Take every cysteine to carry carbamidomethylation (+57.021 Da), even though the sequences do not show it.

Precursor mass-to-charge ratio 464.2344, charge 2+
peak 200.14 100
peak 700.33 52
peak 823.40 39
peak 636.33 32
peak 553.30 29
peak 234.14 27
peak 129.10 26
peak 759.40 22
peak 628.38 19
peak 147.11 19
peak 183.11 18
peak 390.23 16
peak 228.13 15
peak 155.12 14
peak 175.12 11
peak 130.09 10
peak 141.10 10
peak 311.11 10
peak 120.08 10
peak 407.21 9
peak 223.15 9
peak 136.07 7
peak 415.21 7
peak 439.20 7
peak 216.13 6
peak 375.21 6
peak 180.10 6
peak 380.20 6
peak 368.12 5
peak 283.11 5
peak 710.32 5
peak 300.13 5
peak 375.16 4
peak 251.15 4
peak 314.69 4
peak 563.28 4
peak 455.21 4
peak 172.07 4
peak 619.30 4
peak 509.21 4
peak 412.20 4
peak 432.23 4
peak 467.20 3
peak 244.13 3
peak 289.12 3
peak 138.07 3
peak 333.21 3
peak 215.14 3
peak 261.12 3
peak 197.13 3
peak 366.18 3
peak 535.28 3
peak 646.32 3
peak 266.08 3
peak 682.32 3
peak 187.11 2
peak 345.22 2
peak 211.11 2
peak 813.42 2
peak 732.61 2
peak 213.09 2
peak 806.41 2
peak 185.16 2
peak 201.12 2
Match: NIM[+15.9949]YGVSK, probability 0.99
Modified residues: oxidation on M3
Calculated monoisotopic mass: 926.4532 Da
Backbone bonds with an ion: 7 of 7
Species: Caenorhabditis elegans
Peak labels: 129.10 = y1-H2O, 130.09 = y1-NH3, 136.07 = Y immonium, 147.11 = y1, 187.11 = y4-NH3 2+, 200.14 = a2, 211.11 = b2-NH3, 216.13 = y2-H2O, 228.13 = b2, 234.14 = y2, 244.13 = internal GVS, 261.12 = internal IM[+15.9949], 283.11 = internal M[+15.9949]Y-CO, 311.11 = internal M[+15.9949]Y, 333.21 = y3, 368.12 = internal M[+15.9949]YG, 375.21 = y7-CH4SO 2+, 390.23 = y4, 407.21 = y7 2+, 432.23 = precursor-CH4SO 2+, 467.20 = internal M[+15.9949]YGV, 535.28 = y5-H2O, 553.30 = y5, 636.33 = y6-CH4SO, 682.32 = y6-H2O, 700.33 = y6, 813.42 = y7

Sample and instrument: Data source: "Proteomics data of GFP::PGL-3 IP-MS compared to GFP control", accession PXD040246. This sample is of Caenorhabditis elegans origin. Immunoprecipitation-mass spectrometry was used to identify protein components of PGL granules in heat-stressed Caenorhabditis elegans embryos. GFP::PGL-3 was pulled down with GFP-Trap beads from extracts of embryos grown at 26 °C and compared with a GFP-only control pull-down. Recorded for this sample: material: embryos; treatment: heat stress (26 °C); extract: GFP-Trap immunoprecipitation. The protein sample was treated with trypsin for digestion. Spectra from Orbitrap Exploris 480, fragmentation method HCD.